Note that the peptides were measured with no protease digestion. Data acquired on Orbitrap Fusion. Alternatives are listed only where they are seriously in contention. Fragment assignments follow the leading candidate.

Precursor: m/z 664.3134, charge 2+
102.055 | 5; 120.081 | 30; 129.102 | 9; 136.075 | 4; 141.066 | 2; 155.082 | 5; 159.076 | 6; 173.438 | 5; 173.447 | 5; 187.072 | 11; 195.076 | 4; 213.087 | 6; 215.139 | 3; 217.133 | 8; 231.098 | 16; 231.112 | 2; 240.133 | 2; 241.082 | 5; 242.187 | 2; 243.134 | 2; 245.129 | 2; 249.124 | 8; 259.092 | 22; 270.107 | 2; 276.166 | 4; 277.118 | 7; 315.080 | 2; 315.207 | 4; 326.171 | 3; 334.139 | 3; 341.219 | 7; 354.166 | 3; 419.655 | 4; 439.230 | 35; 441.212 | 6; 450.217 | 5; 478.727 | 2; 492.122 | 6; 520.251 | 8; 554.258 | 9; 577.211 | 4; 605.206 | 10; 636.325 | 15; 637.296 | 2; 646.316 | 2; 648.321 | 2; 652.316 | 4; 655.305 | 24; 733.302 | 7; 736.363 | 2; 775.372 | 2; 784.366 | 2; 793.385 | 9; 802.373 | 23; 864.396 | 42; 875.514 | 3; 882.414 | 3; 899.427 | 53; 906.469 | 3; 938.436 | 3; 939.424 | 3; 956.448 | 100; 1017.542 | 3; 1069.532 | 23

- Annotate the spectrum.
  y3 439.230, y4 554.258, y5 655.305, y6 802.373, y7 899.427, y7++ 450.217, y8 956.448, y8++ 478.727, y9 1069.532, b2 259.092, y5-H2O 637.296, y6-H2O 784.366, y7-H2O++ 441.212, y8-H2O 938.436, y8-NH3 939.424, b2-H2O 241.082, b3-H2O 354.166, a1 102.055, a2 231.098, internal GP 155.082, internal EI-CO 215.139, internal PF-CO 217.133, internal FT-H2O 231.112, internal EI 243.134, internal PF 245.129, internal FT 249.124, imm(F) 120.081, imm(Y) 136.075

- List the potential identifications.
  EEIGPFTDTRY - confident

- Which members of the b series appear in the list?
  b2.

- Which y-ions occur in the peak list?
  y3, y4, y5, y6, y7, y8 and y9.

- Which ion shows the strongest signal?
  m/z 956.448, ion y8, the last 8 residues (GPFTDTRY), charge 1+.

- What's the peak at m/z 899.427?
  Peak at m/z 899.427, assigned y7: the last 7 residues (PFTDTRY), charge 1+.